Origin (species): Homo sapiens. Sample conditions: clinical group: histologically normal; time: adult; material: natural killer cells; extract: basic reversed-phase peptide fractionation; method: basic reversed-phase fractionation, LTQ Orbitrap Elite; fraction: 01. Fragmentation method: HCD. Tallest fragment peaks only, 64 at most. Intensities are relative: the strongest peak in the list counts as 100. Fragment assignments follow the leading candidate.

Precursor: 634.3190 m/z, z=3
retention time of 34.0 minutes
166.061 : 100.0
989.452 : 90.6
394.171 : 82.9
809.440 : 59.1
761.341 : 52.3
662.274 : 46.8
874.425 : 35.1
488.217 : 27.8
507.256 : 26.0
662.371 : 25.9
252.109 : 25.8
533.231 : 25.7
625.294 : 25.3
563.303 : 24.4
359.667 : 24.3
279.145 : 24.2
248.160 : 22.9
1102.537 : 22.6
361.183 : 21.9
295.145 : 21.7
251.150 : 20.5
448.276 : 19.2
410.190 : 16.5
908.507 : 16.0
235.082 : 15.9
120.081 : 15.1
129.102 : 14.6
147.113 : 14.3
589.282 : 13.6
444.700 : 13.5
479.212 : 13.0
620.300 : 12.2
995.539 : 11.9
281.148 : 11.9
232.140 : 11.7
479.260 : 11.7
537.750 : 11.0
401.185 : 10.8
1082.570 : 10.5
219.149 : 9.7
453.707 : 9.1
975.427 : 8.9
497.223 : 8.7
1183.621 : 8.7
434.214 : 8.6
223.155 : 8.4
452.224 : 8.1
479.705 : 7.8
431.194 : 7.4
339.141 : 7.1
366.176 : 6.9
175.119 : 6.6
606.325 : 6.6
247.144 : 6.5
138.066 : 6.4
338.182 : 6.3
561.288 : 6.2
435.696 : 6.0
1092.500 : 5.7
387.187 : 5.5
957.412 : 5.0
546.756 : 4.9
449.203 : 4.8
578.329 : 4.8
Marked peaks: 120.081 -> imm. F; 129.102 -> y(1)-H2O; 147.113 -> y(1); 235.082 -> b(2)-NH3; 248.160 -> y(2); 252.109 -> b(2); 295.145 -> b(5) 2+; 338.182 -> int(HSL); 339.141 -> b(3); 359.667 -> b(6) 2+; 401.185 -> b(7)-H2O 2+; 410.190 -> b(7) 2+; 434.214 -> b(4)-H2O; 444.700 -> b(8)-H2O 2+; 448.276 -> y(4); 449.203 -> int(FVDS); 452.224 -> b(4); 453.707 -> b(8) 2+; 488.217 -> b(9)-H2O 2+; 497.223 -> b(9) 2+; 537.750 -> b(10)-H2O 2+; 546.756 -> b(10) 2+; 561.288 -> a(5); 563.303 -> y(5); 589.282 -> b(5); 662.371 -> y(6); 809.440 -> y(7); 908.507 -> y(8); 975.427 -> b(9)-H2O; 995.539 -> y(9); 1082.570 -> y(10); 1092.500 -> b(10); 1183.621 -> y(11)
Top hit: NHSLHETSSVFVDSLTK, probability 99%
Precursor error: +1.3 ppm; Matched intensity: 41%